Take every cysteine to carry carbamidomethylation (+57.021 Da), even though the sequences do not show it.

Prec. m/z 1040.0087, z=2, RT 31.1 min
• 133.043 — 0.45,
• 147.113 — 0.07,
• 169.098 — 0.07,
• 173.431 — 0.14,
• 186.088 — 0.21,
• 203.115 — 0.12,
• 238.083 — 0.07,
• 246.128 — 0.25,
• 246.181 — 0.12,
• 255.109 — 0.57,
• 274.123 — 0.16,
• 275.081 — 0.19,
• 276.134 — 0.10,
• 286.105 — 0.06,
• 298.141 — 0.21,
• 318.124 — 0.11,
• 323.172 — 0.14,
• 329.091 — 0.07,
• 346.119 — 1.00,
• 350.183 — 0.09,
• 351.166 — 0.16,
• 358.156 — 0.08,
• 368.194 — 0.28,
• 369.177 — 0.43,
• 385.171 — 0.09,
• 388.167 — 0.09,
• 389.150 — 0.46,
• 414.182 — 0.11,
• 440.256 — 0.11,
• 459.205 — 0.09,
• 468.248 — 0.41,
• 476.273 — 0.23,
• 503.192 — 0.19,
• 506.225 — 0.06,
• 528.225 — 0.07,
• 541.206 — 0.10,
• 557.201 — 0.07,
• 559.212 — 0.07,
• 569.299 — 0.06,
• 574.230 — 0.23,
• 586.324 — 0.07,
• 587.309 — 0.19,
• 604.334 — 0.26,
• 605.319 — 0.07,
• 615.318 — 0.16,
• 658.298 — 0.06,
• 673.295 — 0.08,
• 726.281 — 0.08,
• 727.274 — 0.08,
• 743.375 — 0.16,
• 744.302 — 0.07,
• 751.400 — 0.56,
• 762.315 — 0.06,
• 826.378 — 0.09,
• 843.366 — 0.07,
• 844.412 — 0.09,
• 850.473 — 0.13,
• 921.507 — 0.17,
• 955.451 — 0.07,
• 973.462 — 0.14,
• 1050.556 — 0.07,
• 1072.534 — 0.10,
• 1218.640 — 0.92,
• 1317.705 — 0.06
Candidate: ANCIDSTVPAEAVFQTEVK
Match confidence: firm, 99%
Modified residues: only the fixed ones; Error: +1.8 ppm; Intensity explained: 71%; Bonds covered: 14 of 18
Ion assignments:
ion	m/z
imm C(cam)	133.04
y1+	147.11
int(PA)	169.10
b2+	186.09
int(CI-CO)	246.13
y2+	246.18
int(CI)	274.12
int(NC)	275.08
int(FQ)	276.13
int(PAE)	298.14
a3+	318.12
b3-NH3+	329.09
b3+	346.12
int(PAEA)	369.18
int(NCI)	388.17
int(CID)	389.15
b4+	459.21
int(PAEAV)	468.25
y4+	476.27
int(NCID)	503.19
int(FQTE)	506.23
b5-NH3+	557.20
b5+	574.23
y5-H2O+	586.32
y5-NH3+	587.31
y5+	604.33
int(PAEAVF)	615.32
b7-H2O+	744.30
y6+	751.40
b7+	762.32
b8-H2O+	843.37
y7+	850.47
y8+	921.51
y9+	1050.56
y11+	1218.64
y12+	1317.71

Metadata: Taxon: Arabidopsis thaliana. RNA polymerase V was affinity purified from an Arabidopsis thaliana T87 cell line stably expressing FLAG-tagged NRPE1 and analysed by LC-MS/MS to confirm its subunit composition, supporting a cryo-EM structure of the Pol V elongation complex bound to KTF1. A single run was acquired. Conditions of this sample: strain: T87 cell line; material: cultured cells; genotype: stably expressing 3xFLAG-10xHis-NRPE1 and GFP; extract: anti-FLAG affinity purified Pol V complex; medium: JPL3 medium. The proteins underwent trypsin digestion. Fragmentation by HCD; spectra measured on Q Exactive.